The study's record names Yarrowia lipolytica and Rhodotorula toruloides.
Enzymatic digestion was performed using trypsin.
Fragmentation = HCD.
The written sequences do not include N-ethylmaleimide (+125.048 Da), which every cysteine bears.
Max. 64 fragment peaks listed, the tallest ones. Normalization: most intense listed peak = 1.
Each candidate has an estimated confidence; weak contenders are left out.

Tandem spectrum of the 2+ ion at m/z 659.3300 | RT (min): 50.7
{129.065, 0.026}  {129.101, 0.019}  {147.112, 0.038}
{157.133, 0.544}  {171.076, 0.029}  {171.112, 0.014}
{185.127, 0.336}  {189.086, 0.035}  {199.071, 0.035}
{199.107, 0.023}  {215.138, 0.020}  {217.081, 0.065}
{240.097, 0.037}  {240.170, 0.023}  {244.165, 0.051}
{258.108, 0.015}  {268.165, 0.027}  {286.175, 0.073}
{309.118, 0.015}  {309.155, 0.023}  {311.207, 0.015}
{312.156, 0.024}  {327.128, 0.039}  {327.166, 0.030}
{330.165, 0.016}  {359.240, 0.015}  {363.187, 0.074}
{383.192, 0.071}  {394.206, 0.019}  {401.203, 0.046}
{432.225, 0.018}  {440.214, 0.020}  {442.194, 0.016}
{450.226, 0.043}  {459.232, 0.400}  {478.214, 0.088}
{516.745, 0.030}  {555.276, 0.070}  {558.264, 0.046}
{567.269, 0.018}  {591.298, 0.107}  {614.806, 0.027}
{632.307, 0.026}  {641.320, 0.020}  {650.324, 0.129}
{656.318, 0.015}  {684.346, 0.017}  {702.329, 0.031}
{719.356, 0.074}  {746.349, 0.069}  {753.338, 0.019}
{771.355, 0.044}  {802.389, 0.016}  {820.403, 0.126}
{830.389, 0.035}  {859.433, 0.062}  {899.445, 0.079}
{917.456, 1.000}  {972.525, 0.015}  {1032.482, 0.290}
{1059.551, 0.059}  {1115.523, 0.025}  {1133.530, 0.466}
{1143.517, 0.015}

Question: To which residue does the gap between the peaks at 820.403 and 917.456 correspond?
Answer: Here the gap is 97.053, a match for proline (P) with its residue mass of 97.053.

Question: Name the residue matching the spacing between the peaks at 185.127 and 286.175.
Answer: Spacing 101.048 -> threonine (T), residue mass 101.048.

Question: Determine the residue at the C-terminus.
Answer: K (lysine).

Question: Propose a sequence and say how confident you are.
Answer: ALTDPTQLDSEK 99%

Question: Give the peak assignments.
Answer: {"y1-H2O": 129.101, "y1": 147.112, "a2": 157.133, "int(PT-CO)": 171.112, "b2": 185.127, "int(TD-CO)": 189.086, "int(TD-H2O)": 199.071, "int(PT)": 199.107, "int(LT)": 215.138, "int(TD)": 217.081, "b3-H2O": 268.165, "b3": 286.175, "int(PTQ-H2O)": 309.155, "int(LTD-H2O)": 312.156, "int(PTQ)": 327.166, "int(LTD)": 330.165, "y3": 363.187, "b4-H2O": 383.192, "b4": 401.203, "int(DPTQ)": 442.194, "y8-H2O 2+": 450.226, "y8 2+": 459.232, "y4": 478.214, "y9 2+": 516.745, "int(PTQLD)": 555.276, "y10-H2O 2+": 558.264, "y10 2+": 567.269, "y5": 591.298, "y11-H2O 2+": 614.806, "precursor-H2O 2+": 650.324, "y6-NH3": 702.329, "y6": 719.356, "y7-H2O": 802.389, "y7": 820.403, "y8-H2O": 899.445, "y8": 917.456, "y9": 1032.482, "y10-H2O": 1115.523, "y10": 1133.530}

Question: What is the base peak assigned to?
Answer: The ion y8 gives the peak at m/z 917.456; it corresponds to the last 8 residues (PTQLDSEK), charge 1+.

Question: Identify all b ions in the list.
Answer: b2, b3 and b4.

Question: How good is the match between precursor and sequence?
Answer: A theoretical m/z of 659.3303 puts the error at -0.4 ppm.

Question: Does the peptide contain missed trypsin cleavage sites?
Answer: None were missed.